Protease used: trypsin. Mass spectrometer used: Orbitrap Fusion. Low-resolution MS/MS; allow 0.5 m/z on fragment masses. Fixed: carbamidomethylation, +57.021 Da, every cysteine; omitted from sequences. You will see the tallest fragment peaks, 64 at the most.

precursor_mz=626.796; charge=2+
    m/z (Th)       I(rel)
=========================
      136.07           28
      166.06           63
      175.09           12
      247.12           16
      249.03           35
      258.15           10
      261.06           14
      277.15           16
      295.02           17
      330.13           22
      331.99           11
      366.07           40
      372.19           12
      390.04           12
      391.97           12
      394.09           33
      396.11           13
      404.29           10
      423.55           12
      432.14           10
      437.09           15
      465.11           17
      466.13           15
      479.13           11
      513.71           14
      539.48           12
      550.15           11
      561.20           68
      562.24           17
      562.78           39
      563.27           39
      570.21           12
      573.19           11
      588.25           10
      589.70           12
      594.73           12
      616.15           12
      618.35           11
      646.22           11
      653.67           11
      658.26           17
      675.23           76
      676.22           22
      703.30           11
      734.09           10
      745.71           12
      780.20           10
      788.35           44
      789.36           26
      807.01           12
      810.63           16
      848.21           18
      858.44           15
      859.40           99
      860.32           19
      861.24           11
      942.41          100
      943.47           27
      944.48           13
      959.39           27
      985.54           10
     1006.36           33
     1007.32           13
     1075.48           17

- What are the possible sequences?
  VM[Oxidation]M[Oxidation]AINPSAMR
Chance of being right: 99%

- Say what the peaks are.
  859.40 is y8 | 675.23 is y6 | 561.20 is y5 | 788.35 is y7 | 366.07 is a3 | 394.09 is b3 | 1006.36 is y9 | 676.22 is y6 iso1 | 860.32 is y8 iso1 | 465.11 is b4 | 562.24 is y5 iso1 | 658.26 is y6-NH3 | 247.12 is b2 | 437.09 is a4 | 1007.32 is y9 iso1 | 175.09 is y1

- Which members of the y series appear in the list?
  y1, y5, y6, y7, y8 and y9.

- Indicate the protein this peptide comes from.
  Sulfate adenylyltransferase (sat, Q111K4), residues 257 to 267.

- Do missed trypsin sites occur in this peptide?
  None present.